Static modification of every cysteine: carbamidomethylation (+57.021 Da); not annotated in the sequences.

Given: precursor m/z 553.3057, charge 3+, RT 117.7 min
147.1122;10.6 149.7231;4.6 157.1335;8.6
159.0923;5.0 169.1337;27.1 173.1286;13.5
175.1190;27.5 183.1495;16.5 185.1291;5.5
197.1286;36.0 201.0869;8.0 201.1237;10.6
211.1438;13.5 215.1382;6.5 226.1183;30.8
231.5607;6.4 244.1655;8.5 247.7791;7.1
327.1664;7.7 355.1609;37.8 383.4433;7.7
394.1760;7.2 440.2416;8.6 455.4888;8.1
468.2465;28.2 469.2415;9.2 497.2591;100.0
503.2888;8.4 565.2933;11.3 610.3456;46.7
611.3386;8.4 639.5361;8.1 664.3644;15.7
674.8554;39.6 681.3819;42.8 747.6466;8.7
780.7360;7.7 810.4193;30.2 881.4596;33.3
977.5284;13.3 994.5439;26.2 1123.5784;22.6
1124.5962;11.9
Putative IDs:
1. VPLPQEIAEAIGQHR [99%]
Error: +0.3 ppm | Explained intensity: 78% | Cleavages seen: 11 of 14 | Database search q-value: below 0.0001 | From protein: HD-GYP domain-containing protein (B9G79_09935, A0A1Z3N8T9) | Organism: Bdellovibrio bacteriovorus | Measured neutral mass: 1656.895 Da | Order not fixed by the main ion series: V1-P2, P4-Q5, Q13-H14
Peak identities: 175.12: y1 | 440.24: y3 | 497.26: y4 | 610.35: y5 | 681.38: y6 | 810.42: y7 | 881.46: y8 | 994.54: y9 | 1123.58: y10 | 674.86: y12 2+ | 197.13: b2 | 664.36: b6 | 977.53: b9 | 169.13: a2 | 157.13: int. IA-CO | 183.15: int. PL-CO | 185.13: int. IA | 201.09: int. AE | 211.14: int. PL | 226.12: int. PQ | 355.16: int. PQE | 468.25: int. LPQE

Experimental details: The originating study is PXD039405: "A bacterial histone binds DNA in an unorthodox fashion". Recorded for this sample: organism: Bdellovibrio bacteriovorus; material: cells; extract: whole cell extract; method: Q Exactive, HCD, 120 min gradient. The protein sample was treated with trypsin for digestion. Peptide fragmentation: HCD.